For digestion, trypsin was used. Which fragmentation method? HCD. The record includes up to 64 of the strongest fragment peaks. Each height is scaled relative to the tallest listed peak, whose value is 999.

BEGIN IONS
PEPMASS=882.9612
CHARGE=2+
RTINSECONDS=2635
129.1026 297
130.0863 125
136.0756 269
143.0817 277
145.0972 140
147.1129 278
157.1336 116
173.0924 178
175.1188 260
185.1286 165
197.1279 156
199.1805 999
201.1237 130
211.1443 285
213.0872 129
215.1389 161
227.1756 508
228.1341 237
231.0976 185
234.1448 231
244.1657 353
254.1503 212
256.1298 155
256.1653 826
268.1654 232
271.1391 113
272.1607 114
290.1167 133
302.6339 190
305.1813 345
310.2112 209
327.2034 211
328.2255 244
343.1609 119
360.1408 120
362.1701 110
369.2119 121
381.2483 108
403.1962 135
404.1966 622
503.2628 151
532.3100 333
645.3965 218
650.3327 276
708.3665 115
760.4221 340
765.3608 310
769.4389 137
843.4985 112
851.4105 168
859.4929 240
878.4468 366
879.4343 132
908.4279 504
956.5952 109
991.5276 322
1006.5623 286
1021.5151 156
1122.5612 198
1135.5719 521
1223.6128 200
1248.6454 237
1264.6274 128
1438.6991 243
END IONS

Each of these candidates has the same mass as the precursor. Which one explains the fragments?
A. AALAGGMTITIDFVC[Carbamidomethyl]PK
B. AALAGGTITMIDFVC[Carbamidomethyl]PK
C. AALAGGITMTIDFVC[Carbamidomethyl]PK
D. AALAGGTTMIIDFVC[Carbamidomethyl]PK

D: AALAGGTTMIIDFVC[Carbamidomethyl]PK.

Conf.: fairly high
Annotated peaks:
| m/z | ion |
|---|---|
| 147.1129 | y1 |
| 244.1657 | y2 |
| 404.1966 | y3 |
| 503.2628 | y4 |
| 650.3327 | y5 |
| 765.3608 | y6 |
| 878.4468 | y7 |
| 991.5276 | y8 |
| 1122.5612 | y9 |
| 1223.6128 | y10 |
| 1438.6991 | y13 |
| 143.0817 | b2 |
| 256.1653 | b3 |
| 327.2034 | b4 |
| 129.1026 | y1-H2O |
| 130.0863 | y1-NH3 |
| 362.1701 | DFV internal |
Probable co-eluting peptide: IITATEEFVDINIASK (2+, m/z 882.48): b2 227.1756, y2 234.1448, y3 305.1813, b3 328.2255, y5 532.3100, y6 645.3965, y7 760.4221, y8 859.4929, y9 1006.5623